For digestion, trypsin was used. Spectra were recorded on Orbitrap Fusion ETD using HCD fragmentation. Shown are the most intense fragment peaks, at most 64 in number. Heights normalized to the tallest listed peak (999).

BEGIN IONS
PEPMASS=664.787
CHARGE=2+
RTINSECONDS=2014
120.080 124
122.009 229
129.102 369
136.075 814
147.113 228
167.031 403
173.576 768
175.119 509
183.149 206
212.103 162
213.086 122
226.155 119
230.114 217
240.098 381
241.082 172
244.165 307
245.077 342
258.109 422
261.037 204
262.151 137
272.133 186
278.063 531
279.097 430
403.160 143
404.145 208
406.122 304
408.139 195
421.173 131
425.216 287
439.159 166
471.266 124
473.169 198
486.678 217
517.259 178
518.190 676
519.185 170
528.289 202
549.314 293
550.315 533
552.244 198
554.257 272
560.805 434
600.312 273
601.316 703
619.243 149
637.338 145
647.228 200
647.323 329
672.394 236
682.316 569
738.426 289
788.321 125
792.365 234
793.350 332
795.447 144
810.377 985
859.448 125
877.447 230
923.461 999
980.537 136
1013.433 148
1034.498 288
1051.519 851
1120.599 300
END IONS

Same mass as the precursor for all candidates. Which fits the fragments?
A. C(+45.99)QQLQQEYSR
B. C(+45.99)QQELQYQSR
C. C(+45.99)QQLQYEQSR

Option A, C(+45.99)QQLQQEYSR.

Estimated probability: 0.99
Assignments: 923.46: y7, 810.38: y6, 1051.52: y8, 136.08: immonium Y, 682.32: y5, 278.06: b2, 175.12: y1, 793.35: y6-NH3, 406.12: b3, 1034.50: y8-NH3, 425.22: y3, 554.26: y4, 792.37: y6-H2O, 122.01: a1, 261.04: b2-NH3, 517.26: y8-H2O++, 403.16: int QEY-H2O, 262.15: y2, 421.17: int QEY